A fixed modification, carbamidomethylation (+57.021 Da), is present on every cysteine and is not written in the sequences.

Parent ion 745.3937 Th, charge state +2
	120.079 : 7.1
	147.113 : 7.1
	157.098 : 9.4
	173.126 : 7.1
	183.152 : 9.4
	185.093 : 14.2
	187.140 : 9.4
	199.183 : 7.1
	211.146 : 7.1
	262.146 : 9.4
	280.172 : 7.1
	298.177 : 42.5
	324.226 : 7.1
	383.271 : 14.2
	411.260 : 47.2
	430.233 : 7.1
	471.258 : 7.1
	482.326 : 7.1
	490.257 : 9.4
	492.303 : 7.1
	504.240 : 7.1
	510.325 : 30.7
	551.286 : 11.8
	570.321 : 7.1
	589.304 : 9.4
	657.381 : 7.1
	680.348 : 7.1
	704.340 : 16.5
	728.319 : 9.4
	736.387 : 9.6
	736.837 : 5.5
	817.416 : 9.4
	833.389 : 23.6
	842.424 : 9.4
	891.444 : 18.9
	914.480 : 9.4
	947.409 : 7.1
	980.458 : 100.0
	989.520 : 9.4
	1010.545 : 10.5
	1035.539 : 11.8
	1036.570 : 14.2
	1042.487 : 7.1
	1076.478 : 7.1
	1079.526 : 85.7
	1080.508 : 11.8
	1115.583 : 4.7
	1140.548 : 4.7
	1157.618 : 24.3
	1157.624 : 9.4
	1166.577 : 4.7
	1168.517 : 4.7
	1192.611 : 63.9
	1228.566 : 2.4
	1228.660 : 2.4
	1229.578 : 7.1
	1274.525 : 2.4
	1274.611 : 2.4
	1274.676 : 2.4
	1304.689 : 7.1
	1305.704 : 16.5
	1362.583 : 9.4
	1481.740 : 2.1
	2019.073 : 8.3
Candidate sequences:
1. SPILVFEDVDIDK: 99%
PTMs: none; Monoisotopic mass: 1488.7712 Da; Mass error: +1.1 ppm; Intensity explained: 57%; Bond coverage: 10 of 12; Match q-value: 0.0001; Source protein: Betaine aldehyde dehydrogenase (CEY00_Acc18174, A0A2R6QGS0); Species: Actinidia chinensis; Observed mass: 1488.773 Da
Annotated peaks: 120.079 (F immonium) | 147.113 (y1) | 157.098 (a2) | 185.093 (b2) | 211.146 (int PI) | 298.177 (b3) | 324.226 (int PIL) | 411.260 (b4) | 490.257 (y4) | 510.325 (b5) | 704.340 (y6) | 736.387 (parent-18^2+) | 833.389 (y7) | 980.458 (y8) | 1079.526 (y9) | 1115.583 (b10) | 1192.611 (y10) | 1228.660 (b11) | 1305.704 (y11)

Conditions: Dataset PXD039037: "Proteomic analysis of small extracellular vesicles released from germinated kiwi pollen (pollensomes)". This sample is of Actinidia chinensis origin. Extracellular vesicles (pollensomes) were isolated from the medium of kiwi pollen germinated in vitro and profiled by proteomics. The aim was to characterise the vesicle proteome and its markers such as ALIX homolog. Conditions of this sample: material: extracellular vesicles from pollen; treatment: germinated pollen; medium: germination medium (10% sucrose, boric acid, calcium nitrate). enzyme=trypsin. Mass spectrometer: TripleTOF 6600.